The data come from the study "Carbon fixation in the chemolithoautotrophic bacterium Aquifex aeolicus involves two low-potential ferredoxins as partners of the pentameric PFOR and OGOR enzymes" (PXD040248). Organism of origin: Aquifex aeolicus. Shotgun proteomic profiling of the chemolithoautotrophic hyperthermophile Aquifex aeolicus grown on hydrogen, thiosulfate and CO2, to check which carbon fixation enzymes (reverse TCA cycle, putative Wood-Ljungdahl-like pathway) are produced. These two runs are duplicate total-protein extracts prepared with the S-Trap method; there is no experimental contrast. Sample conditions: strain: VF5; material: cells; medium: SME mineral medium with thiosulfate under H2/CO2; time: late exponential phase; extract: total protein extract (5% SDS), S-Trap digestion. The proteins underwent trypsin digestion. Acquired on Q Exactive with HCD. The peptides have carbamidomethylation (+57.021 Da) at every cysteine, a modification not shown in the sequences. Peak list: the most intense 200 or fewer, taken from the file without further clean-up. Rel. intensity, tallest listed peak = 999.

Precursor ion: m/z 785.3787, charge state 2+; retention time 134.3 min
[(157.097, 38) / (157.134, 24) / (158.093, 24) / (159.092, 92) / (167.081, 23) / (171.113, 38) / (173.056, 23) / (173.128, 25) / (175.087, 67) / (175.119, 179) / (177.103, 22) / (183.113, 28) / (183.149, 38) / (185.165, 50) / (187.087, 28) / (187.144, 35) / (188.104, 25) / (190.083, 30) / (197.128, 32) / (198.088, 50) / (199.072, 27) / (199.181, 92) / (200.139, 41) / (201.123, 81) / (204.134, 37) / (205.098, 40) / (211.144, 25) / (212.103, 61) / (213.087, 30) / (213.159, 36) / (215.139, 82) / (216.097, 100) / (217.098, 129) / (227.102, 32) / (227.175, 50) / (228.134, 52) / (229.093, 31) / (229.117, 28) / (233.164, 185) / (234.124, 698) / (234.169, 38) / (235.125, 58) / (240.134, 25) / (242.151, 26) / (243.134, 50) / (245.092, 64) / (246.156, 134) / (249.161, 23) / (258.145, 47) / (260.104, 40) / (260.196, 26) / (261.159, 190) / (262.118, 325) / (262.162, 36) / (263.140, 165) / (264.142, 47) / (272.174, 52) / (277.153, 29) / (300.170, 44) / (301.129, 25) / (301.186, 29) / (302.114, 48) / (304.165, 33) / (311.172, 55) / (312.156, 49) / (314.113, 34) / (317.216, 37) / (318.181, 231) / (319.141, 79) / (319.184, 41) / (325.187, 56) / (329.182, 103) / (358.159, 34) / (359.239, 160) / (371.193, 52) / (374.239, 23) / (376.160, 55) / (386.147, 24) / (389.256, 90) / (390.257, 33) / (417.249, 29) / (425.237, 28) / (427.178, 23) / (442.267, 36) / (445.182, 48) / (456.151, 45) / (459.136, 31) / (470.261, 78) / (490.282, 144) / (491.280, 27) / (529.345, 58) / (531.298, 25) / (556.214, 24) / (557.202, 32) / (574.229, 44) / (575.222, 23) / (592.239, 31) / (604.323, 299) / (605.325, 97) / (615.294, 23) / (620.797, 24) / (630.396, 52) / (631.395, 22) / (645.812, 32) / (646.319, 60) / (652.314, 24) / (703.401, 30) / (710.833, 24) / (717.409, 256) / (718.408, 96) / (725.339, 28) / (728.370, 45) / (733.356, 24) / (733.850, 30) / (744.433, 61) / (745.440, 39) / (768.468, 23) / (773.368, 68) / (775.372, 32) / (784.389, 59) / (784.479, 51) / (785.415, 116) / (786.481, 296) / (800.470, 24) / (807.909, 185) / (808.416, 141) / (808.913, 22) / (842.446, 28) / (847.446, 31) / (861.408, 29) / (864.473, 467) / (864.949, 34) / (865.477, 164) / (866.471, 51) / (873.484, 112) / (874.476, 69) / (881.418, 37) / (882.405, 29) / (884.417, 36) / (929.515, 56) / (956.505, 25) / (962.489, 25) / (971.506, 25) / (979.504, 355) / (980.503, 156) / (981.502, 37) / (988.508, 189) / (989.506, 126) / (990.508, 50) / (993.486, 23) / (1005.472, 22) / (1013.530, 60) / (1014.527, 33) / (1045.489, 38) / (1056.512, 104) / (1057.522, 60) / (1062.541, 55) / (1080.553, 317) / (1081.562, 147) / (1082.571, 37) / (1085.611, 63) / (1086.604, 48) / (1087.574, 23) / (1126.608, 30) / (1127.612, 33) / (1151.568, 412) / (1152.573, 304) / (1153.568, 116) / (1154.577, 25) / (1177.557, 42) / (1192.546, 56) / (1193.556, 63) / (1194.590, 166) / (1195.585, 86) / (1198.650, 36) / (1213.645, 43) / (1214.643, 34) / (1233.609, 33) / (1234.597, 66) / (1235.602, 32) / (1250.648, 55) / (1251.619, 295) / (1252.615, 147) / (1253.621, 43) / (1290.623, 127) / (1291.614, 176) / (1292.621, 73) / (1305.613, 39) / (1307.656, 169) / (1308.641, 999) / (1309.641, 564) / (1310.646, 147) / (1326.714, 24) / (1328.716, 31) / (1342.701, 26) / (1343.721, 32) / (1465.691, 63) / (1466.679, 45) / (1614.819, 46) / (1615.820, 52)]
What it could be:
- NFGGNTDFLNMLAR (confident)
Calculated monoisotopic mass: 1568.7406 Da
Mass error: +1.5 ppm
Intensity explained: 52%
Protein match: Myo-inositol-1-phosphate synthase GAPDH-like domain-containing protein (aq_1763, O67641)
Location: 222-235
Measured neutral mass: 1568.743 Da
Specificity: one end was not made by the enzyme
Order not fixed by the main ion series: N1-F2
Labelled peaks: 175.12 y1 +R, 246.16 y2 +A, 359.24 y3 +L, 490.28 y4 +M, 604.32 y5 +N, 717.41 y6 +L, 864.47 y7 +F, 979.50 y8 +D, 1080.55 y9 +T, 1194.59 y10 +N, 1251.62 y11 +G, 1308.64 y12 +G, 262.12 b2 +NF, 319.14 b3 +G, 376.16 b4 +G, 158.09 y1-NH3, 847.45 y7-NH3, 962.49 y8-NH3, 1062.54 y9-H2O, 1177.56 y10-NH3, 1233.61 y11-H2O, 1234.60 y11-NH3, 1290.62 y12-H2O, 1291.61 y12-NH3, 645.81 y12-H2O 2+, 245.09 b2-NH3, 301.13 b3-H2O, 302.11 b3-NH3, 574.23 b6-NH3, 234.12 a2, 177.10 int. FG-CO, 188.10 int. NT-CO, 198.09 int. NT-H2O, 200.14 int. LN-CO, 205.10 int. FG, 216.10 int. NT, 228.13 int. LN, 229.09 int. GGN, 233.16 int. FL-CO, 261.16 int. FL, 234.17 int. FL-CO 13C, 235.13 a2 13C, 262.16 int. FL 13C, 491.28 y4 13C, 605.33 y5 13C, 718.41 y6 13C, 865.48 y7 13C, 980.50 y8 13C, 981.50 y8 13C2, 1081.56 y9 13C, 1082.57 y9 13C2, 1195.59 y10 13C, 1235.60 y11-NH3 13C, 1252.62 y11 13C, 1253.62 y11 13C2, 1292.62 y12-NH3 13C, 1309.64 y12 13C, 1310.65 y12 13C2